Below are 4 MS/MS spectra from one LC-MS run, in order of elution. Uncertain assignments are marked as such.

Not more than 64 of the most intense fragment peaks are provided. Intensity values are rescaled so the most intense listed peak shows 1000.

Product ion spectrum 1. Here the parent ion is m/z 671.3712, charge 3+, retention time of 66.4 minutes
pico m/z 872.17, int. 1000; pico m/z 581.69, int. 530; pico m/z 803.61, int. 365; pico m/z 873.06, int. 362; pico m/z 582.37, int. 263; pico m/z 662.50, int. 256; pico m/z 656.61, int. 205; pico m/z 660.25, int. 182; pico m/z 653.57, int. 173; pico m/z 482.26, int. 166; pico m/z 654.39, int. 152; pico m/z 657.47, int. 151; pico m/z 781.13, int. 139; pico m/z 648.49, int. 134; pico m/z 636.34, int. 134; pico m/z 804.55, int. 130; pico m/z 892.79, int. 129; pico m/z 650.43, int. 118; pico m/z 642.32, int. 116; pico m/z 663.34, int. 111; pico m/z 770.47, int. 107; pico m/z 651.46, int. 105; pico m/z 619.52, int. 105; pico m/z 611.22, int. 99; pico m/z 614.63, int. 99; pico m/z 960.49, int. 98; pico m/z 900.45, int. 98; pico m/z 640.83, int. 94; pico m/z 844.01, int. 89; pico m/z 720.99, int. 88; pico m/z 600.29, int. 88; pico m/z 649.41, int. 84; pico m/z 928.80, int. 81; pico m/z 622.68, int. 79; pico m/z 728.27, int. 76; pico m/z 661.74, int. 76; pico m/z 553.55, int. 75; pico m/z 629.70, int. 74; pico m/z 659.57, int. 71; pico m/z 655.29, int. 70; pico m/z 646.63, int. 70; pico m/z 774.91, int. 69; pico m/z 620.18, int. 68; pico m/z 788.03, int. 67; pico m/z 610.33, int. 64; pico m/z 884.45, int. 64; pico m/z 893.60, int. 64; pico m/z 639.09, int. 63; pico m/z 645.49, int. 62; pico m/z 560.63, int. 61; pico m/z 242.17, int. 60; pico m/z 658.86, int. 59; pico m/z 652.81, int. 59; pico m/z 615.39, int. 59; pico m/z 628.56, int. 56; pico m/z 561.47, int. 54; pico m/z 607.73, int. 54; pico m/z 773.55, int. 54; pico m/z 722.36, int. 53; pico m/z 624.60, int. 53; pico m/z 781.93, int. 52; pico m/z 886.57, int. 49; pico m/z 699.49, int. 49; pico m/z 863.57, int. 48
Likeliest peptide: (+57.02)-VLHGEQYLELYKPLPR, 50%; else VLH(+57.02)GEQYLELYKPLPR, 25%; else something unlisted, 25%
Explained peaks for the first candidate:
pico m/z 872.17, int. 1000 y14^2; pico m/z 581.69, int. 530 y14^3; pico m/z 803.61, int. 365 y13^2; pico m/z 873.06, int. 362 none; pico m/z 582.37, int. 263 none; pico m/z 662.50, int. 256 none; pico m/z 656.61, int. 205 none; pico m/z 660.25, int. 182 none; pico m/z 653.57, int. 173 none; pico m/z 482.26, int. 166 y4; pico m/z 654.39, int. 152 none; pico m/z 657.47, int. 151 none; pico m/z 781.13, int. 139 none; pico m/z 648.49, int. 134 none; pico m/z 636.34, int. 134 none; pico m/z 804.55, int. 130 none; pico m/z 892.79, int. 129 none; pico m/z 650.43, int. 118 none; pico m/z 642.32, int. 116 none; pico m/z 663.34, int. 111 none; pico m/z 770.47, int. 107 none; pico m/z 651.46, int. 105 none; pico m/z 619.52, int. 105 y15^3; pico m/z 611.22, int. 99 none; pico m/z 614.63, int. 99 none; pico m/z 960.49, int. 98 none; pico m/z 900.45, int. 98 none; pico m/z 640.83, int. 94 none; pico m/z 844.01, int. 89 none; pico m/z 720.99, int. 88 none; pico m/z 600.29, int. 88 none; pico m/z 649.41, int. 84 none; pico m/z 928.80, int. 81 y15^2; pico m/z 622.68, int. 79 none; pico m/z 728.27, int. 76 none; pico m/z 661.74, int. 76 none; pico m/z 553.55, int. 75 none; pico m/z 629.70, int. 74 none; pico m/z 659.57, int. 71 none; pico m/z 655.29, int. 70 none; pico m/z 646.63, int. 70 y10^2; pico m/z 774.91, int. 69 y12^2; pico m/z 620.18, int. 68 none; pico m/z 788.03, int. 67 none; pico m/z 610.33, int. 64 y5; pico m/z 884.45, int. 64 b7; pico m/z 893.60, int. 64 none; pico m/z 639.09, int. 63 none; pico m/z 645.49, int. 62 none; pico m/z 560.63, int. 61 none; pico m/z 242.17, int. 60 none; pico m/z 658.86, int. 59 none; pico m/z 652.81, int. 59 none; pico m/z 615.39, int. 59 none; pico m/z 628.56, int. 56 none; pico m/z 561.47, int. 54 none; pico m/z 607.73, int. 54 none; pico m/z 773.55, int. 54 y6; pico m/z 722.36, int. 53 none; pico m/z 624.60, int. 53 none; pico m/z 781.93, int. 52 none; pico m/z 886.57, int. 49 y7; pico m/z 699.49, int. 49 none; pico m/z 863.57, int. 48 none

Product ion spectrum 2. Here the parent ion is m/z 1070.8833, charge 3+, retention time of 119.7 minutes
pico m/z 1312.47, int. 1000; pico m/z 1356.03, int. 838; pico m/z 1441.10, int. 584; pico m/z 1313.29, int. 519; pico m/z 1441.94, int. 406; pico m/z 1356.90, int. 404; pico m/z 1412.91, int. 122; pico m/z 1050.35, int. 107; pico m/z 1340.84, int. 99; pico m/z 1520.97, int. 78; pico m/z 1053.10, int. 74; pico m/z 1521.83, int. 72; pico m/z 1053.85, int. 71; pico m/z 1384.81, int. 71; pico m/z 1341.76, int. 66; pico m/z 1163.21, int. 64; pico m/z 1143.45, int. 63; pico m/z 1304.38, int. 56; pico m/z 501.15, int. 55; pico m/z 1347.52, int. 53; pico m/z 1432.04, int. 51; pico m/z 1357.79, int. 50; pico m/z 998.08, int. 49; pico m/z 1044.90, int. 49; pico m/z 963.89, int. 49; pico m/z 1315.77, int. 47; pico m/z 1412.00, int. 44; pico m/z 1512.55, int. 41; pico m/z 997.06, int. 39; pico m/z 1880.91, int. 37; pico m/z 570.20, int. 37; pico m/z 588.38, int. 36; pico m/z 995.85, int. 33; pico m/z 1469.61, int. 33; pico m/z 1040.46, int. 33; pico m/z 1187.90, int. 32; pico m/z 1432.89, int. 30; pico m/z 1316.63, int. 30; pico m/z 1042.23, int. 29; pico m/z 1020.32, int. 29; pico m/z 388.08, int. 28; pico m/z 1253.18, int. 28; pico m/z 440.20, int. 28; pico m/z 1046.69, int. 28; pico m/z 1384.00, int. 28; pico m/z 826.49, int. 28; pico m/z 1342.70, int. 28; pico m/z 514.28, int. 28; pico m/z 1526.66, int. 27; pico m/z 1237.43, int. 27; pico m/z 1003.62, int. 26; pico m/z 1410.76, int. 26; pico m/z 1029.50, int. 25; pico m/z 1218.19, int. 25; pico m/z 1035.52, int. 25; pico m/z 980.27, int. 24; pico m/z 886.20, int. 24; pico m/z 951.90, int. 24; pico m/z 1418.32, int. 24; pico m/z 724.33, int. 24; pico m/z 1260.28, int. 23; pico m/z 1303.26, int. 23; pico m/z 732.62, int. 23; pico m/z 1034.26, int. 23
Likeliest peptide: (+57.02)-IC(+57.02)GLSPTTTLAIYFEVVNQHNAPIPQGGR, 35%; else something unlisted, 65%
Explained peaks:
pico m/z 1312.47, int. 1000 y24^2; pico m/z 1356.03, int. 838 y25^2; pico m/z 1441.10, int. 584 y27^2; pico m/z 1313.29, int. 519 none; pico m/z 1441.94, int. 406 none; pico m/z 1356.90, int. 404 none; pico m/z 1412.91, int. 122 none; pico m/z 1050.35, int. 107 none; pico m/z 1340.84, int. 99 none; pico m/z 1520.97, int. 78 y28^2; pico m/z 1053.10, int. 74 none; pico m/z 1521.83, int. 72 none; pico m/z 1053.85, int. 71 none; pico m/z 1384.81, int. 71 none; pico m/z 1341.76, int. 66 none; pico m/z 1163.21, int. 64 none; pico m/z 1143.45, int. 63 none; pico m/z 1304.38, int. 56 none; pico m/z 501.15, int. 55 b4; pico m/z 1347.52, int. 53 none; pico m/z 1432.04, int. 51 none; pico m/z 1357.79, int. 50 none; pico m/z 998.08, int. 49 none; pico m/z 1044.90, int. 49 none; pico m/z 963.89, int. 49 none; pico m/z 1315.77, int. 47 none; pico m/z 1412.00, int. 44 none; pico m/z 1512.55, int. 41 none; pico m/z 997.06, int. 39 none; pico m/z 1880.91, int. 37 none; pico m/z 570.20, int. 37 b5-H2O; pico m/z 588.38, int. 36 none; pico m/z 995.85, int. 33 none; pico m/z 1469.61, int. 33 none; pico m/z 1040.46, int. 33 none; pico m/z 1187.90, int. 32 none; pico m/z 1432.89, int. 30 none; pico m/z 1316.63, int. 30 none; pico m/z 1042.23, int. 29 none; pico m/z 1020.32, int. 29 y18^2; pico m/z 388.08, int. 28 b3; pico m/z 1253.18, int. 28 none; pico m/z 440.20, int. 28 none; pico m/z 1046.69, int. 28 none; pico m/z 1384.00, int. 28 none; pico m/z 826.49, int. 28 none; pico m/z 1342.70, int. 28 none; pico m/z 514.28, int. 28 y5; pico m/z 1526.66, int. 27 none; pico m/z 1237.43, int. 27 none; pico m/z 1003.62, int. 26 none; pico m/z 1410.76, int. 26 none; pico m/z 1029.50, int. 25 y10-NH3; pico m/z 1218.19, int. 25 none; pico m/z 1035.52, int. 25 none; pico m/z 980.27, int. 24 none; pico m/z 886.20, int. 24 none; pico m/z 951.90, int. 24 none; pico m/z 1418.32, int. 24 none; pico m/z 724.33, int. 24 y7; pico m/z 1260.28, int. 23 none; pico m/z 1303.26, int. 23 none; pico m/z 732.62, int. 23 none; pico m/z 1034.26, int. 23 none

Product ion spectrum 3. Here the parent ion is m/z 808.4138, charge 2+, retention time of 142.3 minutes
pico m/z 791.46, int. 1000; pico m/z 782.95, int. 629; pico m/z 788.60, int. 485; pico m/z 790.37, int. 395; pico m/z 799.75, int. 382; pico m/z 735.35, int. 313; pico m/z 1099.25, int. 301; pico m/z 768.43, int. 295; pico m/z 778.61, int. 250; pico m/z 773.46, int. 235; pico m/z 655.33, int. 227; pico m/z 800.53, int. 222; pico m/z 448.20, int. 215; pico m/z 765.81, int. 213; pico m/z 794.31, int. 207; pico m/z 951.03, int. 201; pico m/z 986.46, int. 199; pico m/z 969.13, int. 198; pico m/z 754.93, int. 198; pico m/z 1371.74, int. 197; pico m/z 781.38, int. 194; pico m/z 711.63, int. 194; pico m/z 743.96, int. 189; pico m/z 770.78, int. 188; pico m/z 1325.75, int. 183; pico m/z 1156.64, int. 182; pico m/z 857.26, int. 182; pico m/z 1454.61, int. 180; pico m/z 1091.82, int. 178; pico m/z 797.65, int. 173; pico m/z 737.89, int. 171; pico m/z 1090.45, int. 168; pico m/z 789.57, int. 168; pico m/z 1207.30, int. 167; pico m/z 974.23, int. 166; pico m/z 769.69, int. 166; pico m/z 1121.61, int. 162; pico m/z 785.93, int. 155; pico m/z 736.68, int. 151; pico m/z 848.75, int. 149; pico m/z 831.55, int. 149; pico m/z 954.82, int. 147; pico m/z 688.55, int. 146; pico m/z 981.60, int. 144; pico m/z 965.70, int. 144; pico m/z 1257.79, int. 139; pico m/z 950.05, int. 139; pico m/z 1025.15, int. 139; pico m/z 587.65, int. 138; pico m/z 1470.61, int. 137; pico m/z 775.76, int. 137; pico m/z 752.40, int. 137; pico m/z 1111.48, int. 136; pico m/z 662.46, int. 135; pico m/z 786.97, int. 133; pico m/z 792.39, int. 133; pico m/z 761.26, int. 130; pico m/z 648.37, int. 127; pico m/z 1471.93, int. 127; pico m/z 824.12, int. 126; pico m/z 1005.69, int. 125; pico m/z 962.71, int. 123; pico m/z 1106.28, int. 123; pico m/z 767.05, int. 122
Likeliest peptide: (+57.02)-SFFSEIISSISDVK, 85%; else something unlisted, 15%
Explained peaks:
pico m/z 791.46, int. 1000 none; pico m/z 782.95, int. 629 none; pico m/z 788.60, int. 485 none; pico m/z 790.37, int. 395 none; pico m/z 799.75, int. 382 precursor-H2O^2; pico m/z 735.35, int. 313 y7; pico m/z 1099.25, int. 301 none; pico m/z 768.43, int. 295 b6; pico m/z 778.61, int. 250 none; pico m/z 773.46, int. 235 none; pico m/z 655.33, int. 227 b5; pico m/z 800.53, int. 222 none; pico m/z 448.20, int. 215 y4; pico m/z 765.81, int. 213 none; pico m/z 794.31, int. 207 none; pico m/z 951.03, int. 201 none; pico m/z 986.46, int. 199 none; pico m/z 969.13, int. 198 none; pico m/z 754.93, int. 198 none; pico m/z 1371.74, int. 197 none; pico m/z 781.38, int. 194 none; pico m/z 711.63, int. 194 none; pico m/z 743.96, int. 189 none; pico m/z 770.78, int. 188 none; pico m/z 1325.75, int. 183 none; pico m/z 1156.64, int. 182 none; pico m/z 857.26, int. 182 none; pico m/z 1454.61, int. 180 none; pico m/z 1091.82, int. 178 none; pico m/z 797.65, int. 173 none; pico m/z 737.89, int. 171 none; pico m/z 1090.45, int. 168 y10; pico m/z 789.57, int. 168 none; pico m/z 1207.30, int. 167 none; pico m/z 974.23, int. 166 none; pico m/z 769.69, int. 166 none; pico m/z 1121.61, int. 162 none; pico m/z 785.93, int. 155 none; pico m/z 736.68, int. 151 y13^2; pico m/z 848.75, int. 149 none; pico m/z 831.55, int. 149 none; pico m/z 954.82, int. 147 none; pico m/z 688.55, int. 146 none; pico m/z 981.60, int. 144 none; pico m/z 965.70, int. 144 none; pico m/z 1257.79, int. 139 none; pico m/z 950.05, int. 139 none; pico m/z 1025.15, int. 139 none; pico m/z 587.65, int. 138 none; pico m/z 1470.61, int. 137 none; pico m/z 775.76, int. 137 none; pico m/z 752.40, int. 137 none; pico m/z 1111.48, int. 136 none; pico m/z 662.46, int. 135 none; pico m/z 786.97, int. 133 none; pico m/z 792.39, int. 133 none; pico m/z 761.26, int. 130 none; pico m/z 648.37, int. 127 y6; pico m/z 1471.93, int. 127 y13; pico m/z 824.12, int. 126 none; pico m/z 1005.69, int. 125 none; pico m/z 962.71, int. 123 none; pico m/z 1106.28, int. 123 none; pico m/z 767.05, int. 122 none

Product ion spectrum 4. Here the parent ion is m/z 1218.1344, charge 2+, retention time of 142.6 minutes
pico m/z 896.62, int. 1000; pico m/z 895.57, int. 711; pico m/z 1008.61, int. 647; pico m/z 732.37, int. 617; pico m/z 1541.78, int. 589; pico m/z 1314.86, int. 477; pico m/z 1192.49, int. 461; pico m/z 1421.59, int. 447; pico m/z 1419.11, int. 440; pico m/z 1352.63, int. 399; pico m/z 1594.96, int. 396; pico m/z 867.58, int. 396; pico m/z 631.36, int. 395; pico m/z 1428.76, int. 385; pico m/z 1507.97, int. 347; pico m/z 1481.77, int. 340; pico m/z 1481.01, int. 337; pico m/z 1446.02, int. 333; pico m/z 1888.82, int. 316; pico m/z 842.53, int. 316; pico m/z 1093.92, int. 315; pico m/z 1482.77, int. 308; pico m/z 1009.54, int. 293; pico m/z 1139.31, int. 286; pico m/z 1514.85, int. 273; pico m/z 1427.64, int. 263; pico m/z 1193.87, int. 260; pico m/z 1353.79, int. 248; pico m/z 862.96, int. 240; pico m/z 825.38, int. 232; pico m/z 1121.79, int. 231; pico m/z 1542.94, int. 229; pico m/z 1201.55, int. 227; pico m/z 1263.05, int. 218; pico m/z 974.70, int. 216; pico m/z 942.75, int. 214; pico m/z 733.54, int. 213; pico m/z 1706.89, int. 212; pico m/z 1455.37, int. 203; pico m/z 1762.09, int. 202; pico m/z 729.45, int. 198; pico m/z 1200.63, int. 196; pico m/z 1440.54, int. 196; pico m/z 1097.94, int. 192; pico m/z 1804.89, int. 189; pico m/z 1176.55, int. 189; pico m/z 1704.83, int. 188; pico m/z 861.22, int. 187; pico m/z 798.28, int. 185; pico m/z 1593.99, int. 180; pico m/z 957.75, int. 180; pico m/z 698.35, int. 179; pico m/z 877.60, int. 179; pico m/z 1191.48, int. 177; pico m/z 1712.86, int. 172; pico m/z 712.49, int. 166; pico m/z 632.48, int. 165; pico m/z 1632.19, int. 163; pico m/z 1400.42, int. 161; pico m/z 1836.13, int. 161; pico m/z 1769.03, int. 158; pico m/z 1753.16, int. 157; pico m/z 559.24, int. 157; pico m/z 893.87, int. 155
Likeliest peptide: (+57.02)-LSEDVGALIQC(+57.02)ALLYTTIGGQR, 35%; else something unlisted, 65%
Explained peaks:
pico m/z 896.62, int. 1000 none; pico m/z 895.57, int. 711 y8; pico m/z 1008.61, int. 647 y9; pico m/z 732.37, int. 617 y7; pico m/z 1541.78, int. 589 none; pico m/z 1314.86, int. 477 b12; pico m/z 1192.49, int. 461 y11; pico m/z 1421.59, int. 447 none; pico m/z 1419.11, int. 440 none; pico m/z 1352.63, int. 399 y12; pico m/z 1594.96, int. 396 none; pico m/z 867.58, int. 396 none; pico m/z 631.36, int. 395 y6; pico m/z 1428.76, int. 385 none; pico m/z 1507.97, int. 347 none; pico m/z 1481.77, int. 340 none; pico m/z 1481.01, int. 337 y13; pico m/z 1446.02, int. 333 none; pico m/z 1888.82, int. 316 none; pico m/z 842.53, int. 316 b8; pico m/z 1093.92, int. 315 none; pico m/z 1482.77, int. 308 none; pico m/z 1009.54, int. 293 y9 M+1; pico m/z 1139.31, int. 286 none; pico m/z 1514.85, int. 273 none; pico m/z 1427.64, int. 263 b13; pico m/z 1193.87, int. 260 none; pico m/z 1353.79, int. 248 y12 M+1; pico m/z 862.96, int. 240 none; pico m/z 825.38, int. 232 none; pico m/z 1121.79, int. 231 y10; pico m/z 1542.94, int. 229 none; pico m/z 1201.55, int. 227 none; pico m/z 1263.05, int. 218 none; pico m/z 974.70, int. 216 none; pico m/z 942.75, int. 214 none; pico m/z 733.54, int. 213 y7 M+1; pico m/z 1706.89, int. 212 y15; pico m/z 1455.37, int. 203 none; pico m/z 1762.09, int. 202 none; pico m/z 729.45, int. 198 b7; pico m/z 1200.63, int. 196 none; pico m/z 1440.54, int. 196 none; pico m/z 1097.94, int. 192 none; pico m/z 1804.89, int. 189 b16; pico m/z 1176.55, int. 189 none; pico m/z 1704.83, int. 188 none; pico m/z 861.22, int. 187 none; pico m/z 798.28, int. 185 none; pico m/z 1593.99, int. 180 y14; pico m/z 957.75, int. 180 none; pico m/z 698.35, int. 179 none; pico m/z 877.60, int. 179 y8-H2O; pico m/z 1191.48, int. 177 none; pico m/z 1712.86, int. 172 none; pico m/z 712.49, int. 166 none; pico m/z 632.48, int. 165 y6 M+1; pico m/z 1632.19, int. 163 none; pico m/z 1400.42, int. 161 none; pico m/z 1836.13, int. 161 none; pico m/z 1769.03, int. 158 none; pico m/z 1753.16, int. 157 none; pico m/z 559.24, int. 157 none; pico m/z 893.87, int. 155 none

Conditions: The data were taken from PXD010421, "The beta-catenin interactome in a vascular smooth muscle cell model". Sample species: Rattus norvegicus. Experimental condition: strain: A10 (ATCC CRL-1476); material: aortic vascular smooth muscle cells; medium: high glucose DMEM with 10% fetal bovine serum; treatment: rabbit serum control pull-down; extract: immunoprecipitate eluate. The peptides come from proteins digested with trypsin. Instrument: LTQ Orbitrap Elite (fragmentation by CID). Fragment tolerance: 0.5 m/z.